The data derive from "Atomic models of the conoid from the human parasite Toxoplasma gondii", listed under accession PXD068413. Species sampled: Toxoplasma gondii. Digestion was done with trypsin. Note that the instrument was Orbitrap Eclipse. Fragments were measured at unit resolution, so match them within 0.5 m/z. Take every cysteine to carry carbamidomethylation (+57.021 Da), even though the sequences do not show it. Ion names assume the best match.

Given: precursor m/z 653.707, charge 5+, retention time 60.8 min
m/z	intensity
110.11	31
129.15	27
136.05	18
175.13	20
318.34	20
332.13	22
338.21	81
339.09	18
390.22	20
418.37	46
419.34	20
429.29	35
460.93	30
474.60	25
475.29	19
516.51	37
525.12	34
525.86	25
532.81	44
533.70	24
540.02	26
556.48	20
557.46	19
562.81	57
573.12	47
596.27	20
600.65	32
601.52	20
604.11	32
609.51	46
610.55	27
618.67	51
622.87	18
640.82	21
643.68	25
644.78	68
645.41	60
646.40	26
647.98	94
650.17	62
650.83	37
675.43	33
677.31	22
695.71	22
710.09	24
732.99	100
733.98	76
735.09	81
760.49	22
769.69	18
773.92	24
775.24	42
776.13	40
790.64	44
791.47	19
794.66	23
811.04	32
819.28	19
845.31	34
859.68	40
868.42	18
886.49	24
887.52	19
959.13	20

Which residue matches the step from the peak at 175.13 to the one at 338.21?
Difference 163.08, in line with tyrosine (Y) (residue mass 163.06).

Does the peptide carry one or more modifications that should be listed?
No.

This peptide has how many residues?
Residues: 29.

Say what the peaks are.
mz,ion
110.11,immonium H
129.15,a1
136.05,immonium Y
175.13,y1
332.13,b6(2+)
338.21,y2
418.37,b8(2+)
429.29,b4
460.93,y7(2+)
562.81,b15(3+)
573.12,y15(3+)
600.65,b16(3+)
640.82,y11(2+)
650.17,prec-H2O(5+)
677.31,y5
775.24,b14(2+)
790.64,y14(2+)
811.04,y21(3+)
868.42,y23(3+)
959.13,y17(2+)

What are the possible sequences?
1) RGNTPHDGITWIAEHLADTDSGKDSHDYR (prob. 99%)